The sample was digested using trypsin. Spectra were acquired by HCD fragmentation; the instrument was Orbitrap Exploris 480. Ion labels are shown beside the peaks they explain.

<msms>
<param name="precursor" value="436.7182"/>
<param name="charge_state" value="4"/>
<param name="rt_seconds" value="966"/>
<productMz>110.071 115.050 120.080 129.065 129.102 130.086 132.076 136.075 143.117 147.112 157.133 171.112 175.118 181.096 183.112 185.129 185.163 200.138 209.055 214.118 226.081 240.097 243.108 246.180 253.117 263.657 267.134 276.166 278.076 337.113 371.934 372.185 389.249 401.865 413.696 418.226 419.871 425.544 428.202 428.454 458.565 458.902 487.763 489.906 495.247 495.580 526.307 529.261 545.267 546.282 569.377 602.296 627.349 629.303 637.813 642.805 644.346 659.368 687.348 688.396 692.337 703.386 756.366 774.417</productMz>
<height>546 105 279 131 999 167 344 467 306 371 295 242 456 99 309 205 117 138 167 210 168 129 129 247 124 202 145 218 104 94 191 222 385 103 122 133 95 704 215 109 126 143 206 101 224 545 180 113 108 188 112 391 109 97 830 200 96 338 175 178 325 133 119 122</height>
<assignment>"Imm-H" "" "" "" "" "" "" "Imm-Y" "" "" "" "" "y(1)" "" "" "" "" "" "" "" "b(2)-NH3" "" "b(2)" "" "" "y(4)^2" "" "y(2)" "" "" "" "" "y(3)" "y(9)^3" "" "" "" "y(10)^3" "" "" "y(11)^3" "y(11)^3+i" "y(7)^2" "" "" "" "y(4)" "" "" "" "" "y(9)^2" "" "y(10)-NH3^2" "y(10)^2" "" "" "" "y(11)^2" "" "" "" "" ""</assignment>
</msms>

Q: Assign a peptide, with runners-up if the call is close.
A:
  NQQVANDRYEHLTR (99%)

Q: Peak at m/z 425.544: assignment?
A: m/z 425.544 represents y(10)^3, namely the last 10 residues (ANDRYEHLTR), charge 3+.

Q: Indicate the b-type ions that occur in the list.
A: b2.

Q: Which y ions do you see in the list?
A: y1, y2, y3, y4, y7, y9, y10 and y11.

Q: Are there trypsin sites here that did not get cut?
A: 1, C-terminal to R8.